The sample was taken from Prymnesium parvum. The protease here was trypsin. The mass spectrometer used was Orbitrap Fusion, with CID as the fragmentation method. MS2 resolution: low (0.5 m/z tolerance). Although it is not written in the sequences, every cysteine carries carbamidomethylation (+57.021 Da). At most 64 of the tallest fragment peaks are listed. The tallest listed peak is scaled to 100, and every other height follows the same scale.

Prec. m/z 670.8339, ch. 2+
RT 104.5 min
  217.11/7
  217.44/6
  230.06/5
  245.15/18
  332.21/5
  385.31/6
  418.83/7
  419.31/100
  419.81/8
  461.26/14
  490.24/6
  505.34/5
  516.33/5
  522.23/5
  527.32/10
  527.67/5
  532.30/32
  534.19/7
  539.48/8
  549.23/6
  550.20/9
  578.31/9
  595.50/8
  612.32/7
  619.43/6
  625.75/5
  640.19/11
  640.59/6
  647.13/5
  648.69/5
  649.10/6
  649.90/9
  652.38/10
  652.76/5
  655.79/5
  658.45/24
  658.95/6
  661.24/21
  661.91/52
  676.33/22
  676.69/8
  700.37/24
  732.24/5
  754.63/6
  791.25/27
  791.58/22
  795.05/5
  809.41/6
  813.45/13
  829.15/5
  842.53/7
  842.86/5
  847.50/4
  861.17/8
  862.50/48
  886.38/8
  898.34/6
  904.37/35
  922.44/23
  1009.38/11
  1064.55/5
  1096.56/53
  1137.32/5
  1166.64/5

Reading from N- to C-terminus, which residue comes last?
Arginine [R].

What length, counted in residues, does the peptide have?
12 residues.

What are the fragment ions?
  419.31 y3
  532.30 y4
  619.43 y5
  676.33 y6
  791.58 y7
  862.50 y8
  1009.38 y9
  505.34 y9^2+
  1096.56 y10
  245.15 b2
  332.21 b3
  550.20 b5
  809.41 b8
  922.44 b9
  1166.64 b11
  658.45 y6-H2O
  461.26 b4-H2O
  904.37 b9-H2O
  217.11 a2
  522.23 a5
  661.91 precursor-H2O^2+

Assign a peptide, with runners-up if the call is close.
MLSFADGSLPFR
Match confidence: 99%

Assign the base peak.
Peak at m/z 419.31, assigned y3: the last 3 residues (PFR), charge 1+.

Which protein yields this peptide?
Protein-serine/threonine phosphatase (AB1Y20_013578, A0AB34IIZ4), residues 781 to 792.

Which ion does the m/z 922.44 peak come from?
m/z: 922.44 | Ion: b9 | Description: the first 9 residues (MLSFADGSL), charge 1+